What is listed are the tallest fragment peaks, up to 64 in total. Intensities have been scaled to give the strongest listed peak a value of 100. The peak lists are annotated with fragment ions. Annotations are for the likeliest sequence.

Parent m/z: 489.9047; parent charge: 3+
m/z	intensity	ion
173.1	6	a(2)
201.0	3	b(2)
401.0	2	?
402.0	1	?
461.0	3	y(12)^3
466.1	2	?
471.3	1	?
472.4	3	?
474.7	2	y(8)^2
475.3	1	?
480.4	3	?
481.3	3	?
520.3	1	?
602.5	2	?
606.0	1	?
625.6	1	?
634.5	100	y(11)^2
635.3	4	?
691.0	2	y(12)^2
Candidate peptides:
* SLGM[+15.9949]DQKDETSIK, probability 0.90
Elemental formula: C59H102N16O25S
Explained intensity: 81%
Cleavages seen: 3 of 12
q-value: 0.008
Neutral mass: 1466.692 Da

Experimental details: Protein digestion was performed with trypsin. Instrument = LTQ Orbitrap Velos; fragmentation = CID. Low-resolution MS/MS; allow 0.5 m/z on fragment masses.